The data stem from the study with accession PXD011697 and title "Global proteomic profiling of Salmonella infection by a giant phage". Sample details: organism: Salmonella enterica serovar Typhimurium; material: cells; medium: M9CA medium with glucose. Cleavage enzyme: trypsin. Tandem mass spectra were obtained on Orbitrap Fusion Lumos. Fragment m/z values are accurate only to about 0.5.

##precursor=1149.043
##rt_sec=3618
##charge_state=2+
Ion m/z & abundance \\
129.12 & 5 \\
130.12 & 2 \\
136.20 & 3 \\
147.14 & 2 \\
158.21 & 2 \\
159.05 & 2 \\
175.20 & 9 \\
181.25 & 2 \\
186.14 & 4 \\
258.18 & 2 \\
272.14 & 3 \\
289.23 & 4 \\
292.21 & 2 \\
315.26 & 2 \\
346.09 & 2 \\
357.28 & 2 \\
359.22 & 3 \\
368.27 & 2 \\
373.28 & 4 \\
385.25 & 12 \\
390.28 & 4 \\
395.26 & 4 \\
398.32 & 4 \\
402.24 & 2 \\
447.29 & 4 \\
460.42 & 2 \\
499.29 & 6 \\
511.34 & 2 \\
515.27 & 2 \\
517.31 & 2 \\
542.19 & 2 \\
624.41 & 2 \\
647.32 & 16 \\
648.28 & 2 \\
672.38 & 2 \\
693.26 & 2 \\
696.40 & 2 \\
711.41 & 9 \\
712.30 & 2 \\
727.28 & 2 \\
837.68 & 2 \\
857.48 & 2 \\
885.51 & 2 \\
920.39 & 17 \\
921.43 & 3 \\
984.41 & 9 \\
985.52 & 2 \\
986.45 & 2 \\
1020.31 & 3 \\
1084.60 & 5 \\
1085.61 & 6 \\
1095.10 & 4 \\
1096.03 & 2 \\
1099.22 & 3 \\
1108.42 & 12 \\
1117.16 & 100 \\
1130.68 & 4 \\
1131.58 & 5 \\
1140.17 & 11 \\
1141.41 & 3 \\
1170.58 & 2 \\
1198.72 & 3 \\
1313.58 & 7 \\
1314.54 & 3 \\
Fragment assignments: 175.20 -> y1 | 289.23 -> y3 | 390.28 -> y4 | 624.41 -> y6 | 711.41 -> y7 | 984.41 -> y10 | 385.25 -> b3 | 672.38 -> b5 | 885.51 -> b7 | 986.45 -> b8 | 1198.72 -> b10 | 272.14 -> y3-NH3 | 373.28 -> y4-NH3 | 647.32 -> y13-H2O^2+ | 368.27 -> b3-NH3 | 129.12 -> a1 | 357.28 -> a3 | 857.48 -> a7 | 1140.17 -> p-H2O^2+ | 712.30 -> y7 M+1 | 985.52 -> y10 M+1
Candidate: RVEPW[Trp->Kynurenin]NVTLVDTGDSSM[Oxidation]TGGR
ID confidence: 0.85
Lower-ranked matches: nothing close
PTMs: oxidation to kynurenine on W5 and oxidation on M17
Calculated mass: 2296.0754 Da
Matched intensity: 30%
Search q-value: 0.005
Neutral mass: 2296.071 Da